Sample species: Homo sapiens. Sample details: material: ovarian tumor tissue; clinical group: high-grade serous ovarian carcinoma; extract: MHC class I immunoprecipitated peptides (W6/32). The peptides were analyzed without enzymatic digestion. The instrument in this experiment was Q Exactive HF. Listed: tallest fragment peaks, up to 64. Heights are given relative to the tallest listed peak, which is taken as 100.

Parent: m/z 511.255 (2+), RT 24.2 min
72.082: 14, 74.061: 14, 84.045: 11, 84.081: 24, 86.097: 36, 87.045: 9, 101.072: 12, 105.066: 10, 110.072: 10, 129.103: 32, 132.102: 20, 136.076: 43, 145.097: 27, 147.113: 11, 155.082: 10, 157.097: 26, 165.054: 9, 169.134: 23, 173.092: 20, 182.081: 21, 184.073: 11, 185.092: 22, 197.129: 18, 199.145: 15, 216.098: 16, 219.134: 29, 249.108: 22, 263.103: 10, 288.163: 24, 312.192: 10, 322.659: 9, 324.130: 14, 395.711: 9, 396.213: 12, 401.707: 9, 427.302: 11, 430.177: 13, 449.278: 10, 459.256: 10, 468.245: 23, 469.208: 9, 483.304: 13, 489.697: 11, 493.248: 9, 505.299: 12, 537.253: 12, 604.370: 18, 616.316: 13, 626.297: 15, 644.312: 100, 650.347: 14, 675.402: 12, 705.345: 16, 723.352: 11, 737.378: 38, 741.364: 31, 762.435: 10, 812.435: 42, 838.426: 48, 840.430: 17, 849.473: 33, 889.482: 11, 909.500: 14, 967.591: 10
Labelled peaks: 182.081 y1 +Y; 216.098 b2 +SQ; 644.312 b6; 322.659 b6²⁺; 741.364 b7 +P; 840.430 b8 +V; 626.297 b6-H2O; 723.352 b7-H2O; 616.316 a6; 812.435 a8; 72.082 V immonium; 84.045 Q-NH3 immonium; 101.072 Q immonium; 136.076 Y immonium
Possible sequences: {"SQGRSQPVY": "90%"}
PTMs: none
Molecular formula: C43H68N14O15
Calculated monoisotopic mass: 1020.4989 Da
Backbone bonds with an ion: 4 of 8
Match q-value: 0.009
Organism: Homo sapiens
Order taken from the database: S1-Q2, G3-Q6